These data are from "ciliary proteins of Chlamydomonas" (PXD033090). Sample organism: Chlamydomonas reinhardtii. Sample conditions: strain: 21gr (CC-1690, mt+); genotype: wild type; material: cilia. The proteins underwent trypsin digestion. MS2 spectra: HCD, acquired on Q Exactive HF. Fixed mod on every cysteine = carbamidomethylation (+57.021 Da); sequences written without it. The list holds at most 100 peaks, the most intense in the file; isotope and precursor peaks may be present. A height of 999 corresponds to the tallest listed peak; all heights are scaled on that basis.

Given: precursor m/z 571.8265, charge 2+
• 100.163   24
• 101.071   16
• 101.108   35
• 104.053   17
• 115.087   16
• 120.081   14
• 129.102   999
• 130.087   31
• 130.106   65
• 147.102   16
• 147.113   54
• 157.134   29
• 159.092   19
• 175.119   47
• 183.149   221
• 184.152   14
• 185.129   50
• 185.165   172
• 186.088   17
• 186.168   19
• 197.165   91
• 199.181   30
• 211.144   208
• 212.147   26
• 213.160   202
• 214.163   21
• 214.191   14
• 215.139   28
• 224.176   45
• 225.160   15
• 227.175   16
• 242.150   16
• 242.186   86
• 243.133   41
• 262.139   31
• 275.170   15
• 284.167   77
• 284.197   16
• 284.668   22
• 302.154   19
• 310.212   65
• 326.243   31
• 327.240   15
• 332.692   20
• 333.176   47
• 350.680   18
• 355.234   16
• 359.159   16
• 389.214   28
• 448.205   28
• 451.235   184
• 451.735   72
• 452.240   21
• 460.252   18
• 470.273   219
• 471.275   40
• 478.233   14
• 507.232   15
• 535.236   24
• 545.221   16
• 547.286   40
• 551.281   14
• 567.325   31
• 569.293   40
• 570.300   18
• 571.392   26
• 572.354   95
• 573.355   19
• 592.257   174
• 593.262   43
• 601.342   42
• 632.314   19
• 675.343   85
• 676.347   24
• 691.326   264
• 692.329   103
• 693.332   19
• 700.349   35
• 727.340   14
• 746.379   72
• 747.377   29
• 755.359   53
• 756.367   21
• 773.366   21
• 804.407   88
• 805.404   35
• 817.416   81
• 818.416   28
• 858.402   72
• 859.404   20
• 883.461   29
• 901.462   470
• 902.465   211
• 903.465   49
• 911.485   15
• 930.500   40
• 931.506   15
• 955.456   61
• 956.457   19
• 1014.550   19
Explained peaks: 129.102: y1-H2O, 213.160: b2, 185.165: a2, 675.343: y8, 817.416: y10, 746.379: y9, 130.106: y1-H2O iso1, 147.113: y1, 930.500: y11, 547.286: y6, 101.108: imm. K, 130.087: y1-NH3, 326.243: b3, 747.377: y9 iso1, 818.416: y10 iso1, 389.214: y4, 676.347: y8 iso1, 214.163: b2 iso1, 186.168: a2 iso1, 460.252: y5, 931.506: y11 iso1, 275.170: y3
Putative peptide: VLLAAGASANAGK - 90%
Precursor error: -6.2 ppm | Matched intensity: 33% | Cleavages seen: 9 of 12 | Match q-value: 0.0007 | Protein's organism: Chlamydomonas reinhardtii
Apparently also in the isolation window: KIPLVGSDADK (2+, m/z 571.82): 242.186: b2, 262.139: y2, 333.176: y3, 448.205: y4, 535.236: y5, 592.257: y6, 691.326: y7, 804.407: y8, 901.462: y9, 1014.550: y10